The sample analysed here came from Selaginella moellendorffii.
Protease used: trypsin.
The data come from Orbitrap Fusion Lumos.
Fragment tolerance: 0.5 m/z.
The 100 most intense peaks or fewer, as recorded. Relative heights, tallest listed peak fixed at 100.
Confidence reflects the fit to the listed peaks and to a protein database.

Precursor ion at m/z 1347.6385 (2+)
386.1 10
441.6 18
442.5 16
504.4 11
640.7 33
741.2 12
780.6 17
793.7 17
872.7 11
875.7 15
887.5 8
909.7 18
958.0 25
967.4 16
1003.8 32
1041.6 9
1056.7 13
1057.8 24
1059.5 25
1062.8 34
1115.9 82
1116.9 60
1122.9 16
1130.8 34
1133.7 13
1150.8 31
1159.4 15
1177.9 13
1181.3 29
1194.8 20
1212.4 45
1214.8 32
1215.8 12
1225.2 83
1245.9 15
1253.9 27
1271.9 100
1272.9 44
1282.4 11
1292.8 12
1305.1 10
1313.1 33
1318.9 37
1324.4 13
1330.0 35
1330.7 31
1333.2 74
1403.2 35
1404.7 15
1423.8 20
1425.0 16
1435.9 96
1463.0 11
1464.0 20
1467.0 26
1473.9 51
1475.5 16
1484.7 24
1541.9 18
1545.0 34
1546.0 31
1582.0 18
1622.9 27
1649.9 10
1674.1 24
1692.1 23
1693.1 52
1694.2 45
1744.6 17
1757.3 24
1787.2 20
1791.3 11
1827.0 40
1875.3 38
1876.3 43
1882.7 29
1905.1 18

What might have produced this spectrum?
DVEDNFAIVFAAMGVNMETAQFFK - almost certain

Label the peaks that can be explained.
441.6 → y3
640.7 → y5
1115.9 → y9
1214.8 → y10
1271.9 → y11
1473.9 → y13
1545.0 → y14
1692.1 → y15
1791.3 → y16
1003.8 → b9
1150.8 → b10
1292.8 → b12
1423.8 → b13
1253.9 → y11-H2O
1674.1 → y15-H2O
1133.7 → b10-NH3
1463.0 → b14-H2O
1464.0 → b14-NH3
1122.9 → a10
1116.9 → y9 iso1
1215.8 → y10 iso1
1272.9 → y11 iso1
1425.0 → b13 iso1
1546.0 → y14 iso1

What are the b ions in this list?
b9, b10, b12 and b13.

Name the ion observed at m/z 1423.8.
What appears at m/z 1423.8 is b13, namely the first 13 residues (DVEDNFAIVFAAM), charge 1+.

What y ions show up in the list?
y3, y5, y9, y10, y11, y13, y14, y15 and y16.